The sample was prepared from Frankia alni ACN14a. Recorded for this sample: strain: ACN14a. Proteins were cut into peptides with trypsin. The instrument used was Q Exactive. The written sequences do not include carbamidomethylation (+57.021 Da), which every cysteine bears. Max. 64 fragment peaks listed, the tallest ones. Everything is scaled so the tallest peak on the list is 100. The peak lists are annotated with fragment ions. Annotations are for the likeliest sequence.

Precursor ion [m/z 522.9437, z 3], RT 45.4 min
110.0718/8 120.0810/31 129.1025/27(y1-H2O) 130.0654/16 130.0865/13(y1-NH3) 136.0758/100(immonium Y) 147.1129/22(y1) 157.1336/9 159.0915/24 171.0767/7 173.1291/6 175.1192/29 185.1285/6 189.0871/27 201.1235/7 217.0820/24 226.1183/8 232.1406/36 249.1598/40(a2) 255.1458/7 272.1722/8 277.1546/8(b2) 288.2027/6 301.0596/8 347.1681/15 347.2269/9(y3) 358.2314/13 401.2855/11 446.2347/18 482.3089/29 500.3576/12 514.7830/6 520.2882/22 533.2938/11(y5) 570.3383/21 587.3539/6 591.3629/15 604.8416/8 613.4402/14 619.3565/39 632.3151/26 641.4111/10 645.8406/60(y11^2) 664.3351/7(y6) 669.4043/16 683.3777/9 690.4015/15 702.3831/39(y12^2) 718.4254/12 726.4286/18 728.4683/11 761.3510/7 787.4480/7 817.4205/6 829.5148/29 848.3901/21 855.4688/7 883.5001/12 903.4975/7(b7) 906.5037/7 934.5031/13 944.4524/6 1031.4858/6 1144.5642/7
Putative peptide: YLVRLEEMGESLK [0.90]
PTMs: none; Error: -1.9 ppm; Share of listed intensity explained: 32%; Cleavages seen: 6 of 12; Species: Frankia alni
Likely also present: RISYVVSEWVDGR/3 at m/z 522.61, with y1 175.12, y2 232.14, y3 347.17, y4 446.23, b4 520.29, b5 619.36, y5 632.32, b6 718.43, y7 848.39, b8 934.50